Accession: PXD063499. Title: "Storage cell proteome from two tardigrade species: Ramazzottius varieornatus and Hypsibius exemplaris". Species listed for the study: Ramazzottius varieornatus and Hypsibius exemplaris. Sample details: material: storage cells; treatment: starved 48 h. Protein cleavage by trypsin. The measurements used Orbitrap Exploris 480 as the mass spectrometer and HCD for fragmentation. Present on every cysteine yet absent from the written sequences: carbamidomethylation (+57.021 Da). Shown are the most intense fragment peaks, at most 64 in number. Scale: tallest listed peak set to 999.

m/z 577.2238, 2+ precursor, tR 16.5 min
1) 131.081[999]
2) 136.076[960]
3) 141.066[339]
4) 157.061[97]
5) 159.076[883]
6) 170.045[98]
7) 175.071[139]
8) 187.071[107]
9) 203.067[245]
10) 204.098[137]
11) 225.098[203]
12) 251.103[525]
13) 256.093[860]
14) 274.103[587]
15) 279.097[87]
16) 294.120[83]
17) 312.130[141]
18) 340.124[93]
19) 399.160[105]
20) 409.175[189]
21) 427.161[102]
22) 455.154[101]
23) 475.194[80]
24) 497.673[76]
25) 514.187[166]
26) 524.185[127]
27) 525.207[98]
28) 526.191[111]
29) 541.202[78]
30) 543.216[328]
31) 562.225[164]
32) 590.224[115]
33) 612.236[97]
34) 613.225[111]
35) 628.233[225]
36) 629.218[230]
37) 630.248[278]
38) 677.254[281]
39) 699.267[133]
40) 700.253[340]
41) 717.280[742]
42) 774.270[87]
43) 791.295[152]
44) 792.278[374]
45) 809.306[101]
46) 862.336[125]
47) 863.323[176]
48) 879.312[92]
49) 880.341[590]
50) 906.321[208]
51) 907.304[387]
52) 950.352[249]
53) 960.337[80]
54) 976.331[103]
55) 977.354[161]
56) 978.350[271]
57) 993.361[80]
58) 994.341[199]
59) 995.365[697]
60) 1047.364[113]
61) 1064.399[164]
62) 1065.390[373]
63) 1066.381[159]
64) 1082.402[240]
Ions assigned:
mz,ion
131.081,a2
136.076,Y immonium
141.066,b2-H2O
157.061,internal SS-H2O
159.076,b2
175.071,internal SS
187.071,y2-NH3
203.067,internal SD
204.098,y2
225.098,internal SH
251.103,internal YS
256.093,b3-H2O
274.103,b3
279.097,internal DY
294.120,internal SSH-H2O
312.130,internal SSH
340.124,internal HSD
399.160,internal SSHS
475.194,internal YSSH
524.185,b10-NH3(2+)
525.207,y5-H2O
526.191,y5-NH3
543.216,y5
612.236,y6-H2O
613.225,y6-NH3
630.248,y6
699.267,y7-H2O
700.253,y7-NH3
717.280,y7
862.336,y8-H2O
863.323,y8-NH3
880.341,y8
950.352,b9
977.354,y9-H2O
978.350,y9-NH3
995.365,y9
1047.364,b10-NH3
1064.399,b10
1082.402,y10
Potential peptides:
1. ASDYSSHSDNA | confident
Modified residues: none; Elemental formula: C45H64N14O22; Backbone bonds with an ion: 8 of 10; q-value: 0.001; Source protein: Uncharacterized protein (RvY_02173-1, A0A1D1UMK1); Position in protein: 86-96; Species: Ramazzottius varieornatus; Residues whose order the peaks leave open: H7-D9